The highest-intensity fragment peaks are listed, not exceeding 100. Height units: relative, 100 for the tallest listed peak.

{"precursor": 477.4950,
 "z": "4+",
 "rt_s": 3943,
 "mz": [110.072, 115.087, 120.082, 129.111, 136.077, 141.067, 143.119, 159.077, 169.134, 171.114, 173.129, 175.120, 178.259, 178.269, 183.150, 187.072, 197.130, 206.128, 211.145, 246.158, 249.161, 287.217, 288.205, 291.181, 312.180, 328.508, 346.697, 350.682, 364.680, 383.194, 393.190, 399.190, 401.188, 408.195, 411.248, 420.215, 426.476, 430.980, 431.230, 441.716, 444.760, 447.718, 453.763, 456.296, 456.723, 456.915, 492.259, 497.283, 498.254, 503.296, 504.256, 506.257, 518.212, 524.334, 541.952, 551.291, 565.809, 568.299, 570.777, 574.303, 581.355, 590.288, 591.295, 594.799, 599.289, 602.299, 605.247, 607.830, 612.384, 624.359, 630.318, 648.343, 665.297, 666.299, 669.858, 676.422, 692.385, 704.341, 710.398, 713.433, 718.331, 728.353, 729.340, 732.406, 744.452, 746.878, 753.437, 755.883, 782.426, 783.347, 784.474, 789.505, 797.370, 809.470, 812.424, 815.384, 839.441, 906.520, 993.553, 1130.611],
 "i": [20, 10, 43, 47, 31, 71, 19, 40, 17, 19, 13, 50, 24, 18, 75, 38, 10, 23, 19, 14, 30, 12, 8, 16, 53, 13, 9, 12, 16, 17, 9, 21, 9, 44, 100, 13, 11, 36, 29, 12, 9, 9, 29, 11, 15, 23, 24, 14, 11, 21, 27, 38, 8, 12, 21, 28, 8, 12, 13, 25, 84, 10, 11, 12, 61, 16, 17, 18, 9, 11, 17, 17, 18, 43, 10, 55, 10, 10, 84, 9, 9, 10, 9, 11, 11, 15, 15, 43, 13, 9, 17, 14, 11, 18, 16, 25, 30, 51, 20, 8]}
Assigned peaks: y1 = 175.120 | y2 = 312.180 | y3 = 411.248 | y3^2+ = 206.128 | y4 = 524.334 | y5 = 581.355 | y5^2+ = 291.181 | y6 = 710.398 | y7 = 809.470 | y8 = 906.520 | y8^2+ = 453.763 | y9 = 993.553 | y9^2+ = 497.283 | y10 = 1130.611 | y10^2+ = 565.809 | y12^2+ = 669.858 | y14^2+ = 755.883 | y14^3+ = 504.256 | y15^2+ = 812.424 | y15^3+ = 541.952 | y16^3+ = 574.303 | y16^4+ = 430.980 | b2 = 187.072 | b12^2+ = 599.289 | y6-H2O = 692.385 | y6-H2O^2+ = 346.697 | y8-H2O^2+ = 444.760 | y14-H2O^2+ = 746.878 | b12-H2O^2+ = 590.288 | a2 = 159.077 | PV-CO internal = 169.134 | PI-CO internal = 183.150 | PV internal = 197.130 | PI internal = 211.145 | DPIG internal = 383.194 | AHSP internal = 393.190 | PIGDHA internal = 591.295 | immonium H = 110.072 | y16^4+ M+1 = 431.230
Call: ADPIGDHAHSPVEGIVHR
Certainty: firm
Molecular formula: C82H127N27O26 | Precursor error: +3.3 ppm | Matched intensity: 50% | Bond coverage: 14 of 17 | Protein match: L-lysine 2,3-aminomutase protein (kamA, Q2K300) | Location: 74-91
Another precursor seems to contribute: AVATGVPLAR [z=2] - b2 = 171.114 | y2 = 246.158 | y4 = 456.296 | y6 = 612.384 | y7 = 713.433 | y8 = 784.474

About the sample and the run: This sample is of Rhizobium etli CFN 42 origin. The sample: strain: CFN42; material: bacteroids from root nodules; setting: symbiosis with Phaseolus vulgaris; time: 18 days post-inoculation. Proteolysis was carried out with trypsin. Spectra were recorded on LTQ using HCD fragmentation.